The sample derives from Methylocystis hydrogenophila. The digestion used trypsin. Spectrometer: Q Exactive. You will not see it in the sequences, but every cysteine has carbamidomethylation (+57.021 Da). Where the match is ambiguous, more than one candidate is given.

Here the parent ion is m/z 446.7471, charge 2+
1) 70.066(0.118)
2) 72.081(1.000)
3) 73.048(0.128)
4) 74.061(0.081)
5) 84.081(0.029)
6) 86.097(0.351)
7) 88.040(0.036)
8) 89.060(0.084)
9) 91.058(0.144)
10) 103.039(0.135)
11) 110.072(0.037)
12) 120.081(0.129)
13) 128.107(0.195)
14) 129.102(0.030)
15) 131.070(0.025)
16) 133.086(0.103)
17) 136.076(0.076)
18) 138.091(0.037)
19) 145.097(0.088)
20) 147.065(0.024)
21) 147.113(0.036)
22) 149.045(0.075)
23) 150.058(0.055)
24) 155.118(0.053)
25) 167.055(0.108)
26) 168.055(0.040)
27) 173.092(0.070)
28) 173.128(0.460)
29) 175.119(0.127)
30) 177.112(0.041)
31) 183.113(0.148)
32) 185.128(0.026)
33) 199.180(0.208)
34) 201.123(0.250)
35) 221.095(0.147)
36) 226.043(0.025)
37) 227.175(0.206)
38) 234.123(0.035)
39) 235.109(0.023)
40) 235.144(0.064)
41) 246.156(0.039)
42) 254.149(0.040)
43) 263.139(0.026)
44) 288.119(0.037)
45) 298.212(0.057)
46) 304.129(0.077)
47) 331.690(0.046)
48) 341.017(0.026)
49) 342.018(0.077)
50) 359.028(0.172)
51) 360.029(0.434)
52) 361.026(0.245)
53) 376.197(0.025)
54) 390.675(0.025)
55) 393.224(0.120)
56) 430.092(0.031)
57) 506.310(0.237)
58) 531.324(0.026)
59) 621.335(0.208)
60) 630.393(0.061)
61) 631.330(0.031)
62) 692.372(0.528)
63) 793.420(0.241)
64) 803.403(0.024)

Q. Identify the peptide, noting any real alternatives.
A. VTADIFAR
Confidence: 0.99

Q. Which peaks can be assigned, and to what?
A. 72.081 immonium V, 74.061 immonium T, 86.097 immonium L/I, 88.040 immonium D, 120.081 immonium F, 145.097 int TA-CO, 173.092 int TA, 173.128 a2, 175.119 y1, 183.113 b2-H2O, 201.123 b2, 246.156 y2, 254.149 b3-H2O, 288.119 int TAD, 376.197 y3-NH3, 393.224 y3, 506.310 y4, 621.335 y5, 692.372 y6, 793.420 y7

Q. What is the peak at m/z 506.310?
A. What appears at m/z 506.310 is y4, namely the last 4 residues (IFAR), charge 1+.